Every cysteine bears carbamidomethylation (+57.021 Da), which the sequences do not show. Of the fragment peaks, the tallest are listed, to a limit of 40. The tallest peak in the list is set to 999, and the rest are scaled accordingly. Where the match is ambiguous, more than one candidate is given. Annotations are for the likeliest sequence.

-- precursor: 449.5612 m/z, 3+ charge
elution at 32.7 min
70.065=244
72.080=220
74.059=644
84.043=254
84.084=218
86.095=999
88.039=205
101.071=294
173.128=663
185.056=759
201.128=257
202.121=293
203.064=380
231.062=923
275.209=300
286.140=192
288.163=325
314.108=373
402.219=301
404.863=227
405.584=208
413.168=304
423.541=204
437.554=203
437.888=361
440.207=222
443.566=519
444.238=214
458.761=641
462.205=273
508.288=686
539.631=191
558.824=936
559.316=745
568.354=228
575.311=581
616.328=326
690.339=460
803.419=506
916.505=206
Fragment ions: y_1 2+ 74.059 | y_2 275.209 | y_6 575.311 | y_6 2+ 288.163 | y_7 690.339 | y_8 803.419 | y_8 2+ 402.219 | y_9 916.505 | y_9 2+ 458.761 | y_10 2+ 508.288 | y_11 2+ 558.824 | y_12 2+ 616.328 | b_2 231.062 | b_4-H2O 413.168 | a_1 88.039 | a_2 203.064 | precursor-H2O 3+ 443.566 | int. LDG 286.140 | Imm-V 72.080 | Imm-L/I 86.095
Proposed peptide: DDTVILDGAGDKK
Estimated confidence: highly likely, 90%
Formula: C56H95N15O23 | Precursor mass error: -8.0 ppm | Cleavages seen: 9 of 12 | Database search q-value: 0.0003 | Order not fixed by the main ion series: G8-D11

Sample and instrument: The sample originates from Morus alba. Sample conditions: material: suspension culture cells; extract: total protein, phenol extraction, tryptic digest. The protein sample was treated with trypsin for digestion. Measured on 6550 iFunnel Q-TOF LC/MS (CID).